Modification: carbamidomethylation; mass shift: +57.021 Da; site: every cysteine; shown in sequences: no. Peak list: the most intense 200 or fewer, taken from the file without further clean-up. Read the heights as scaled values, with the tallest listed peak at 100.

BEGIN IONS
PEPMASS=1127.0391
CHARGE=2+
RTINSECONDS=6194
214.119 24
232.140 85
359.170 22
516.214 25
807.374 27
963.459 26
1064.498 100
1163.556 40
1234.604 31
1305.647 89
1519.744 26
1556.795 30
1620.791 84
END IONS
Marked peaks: 232.140: y2 +GR; 807.374: y7; 963.459: y9 +GV; 1064.498: y10 +T; 1163.556: y11 +V; 1234.604: y12 +A; 1305.647: y13 +A; 1519.744: y15 +DV; 1620.791: y16 +T; 1556.795: y16-CH4SO; 516.214: b5-H2O
Likeliest peptide: EAGFEVTDVAAVTGVAEM[Oxidation]LDGR (confidence 0.90)
Chemical formula: C95H153N25O36S; Error: +0.3 ppm; Backbone bonds with an ion: 9 of 21; Neutral mass: 2252.064 Da; Order taken from the database: E1-V6, D8-V9, G14-V15, A16-D20, G21-R22

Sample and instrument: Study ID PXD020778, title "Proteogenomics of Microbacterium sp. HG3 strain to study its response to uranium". The sample material stems from Microbacterium sp. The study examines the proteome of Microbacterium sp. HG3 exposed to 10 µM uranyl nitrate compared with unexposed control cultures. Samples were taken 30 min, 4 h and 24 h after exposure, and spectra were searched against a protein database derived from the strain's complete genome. Protein cleavage by trypsin. Acquisition instrument: Q Exactive HF.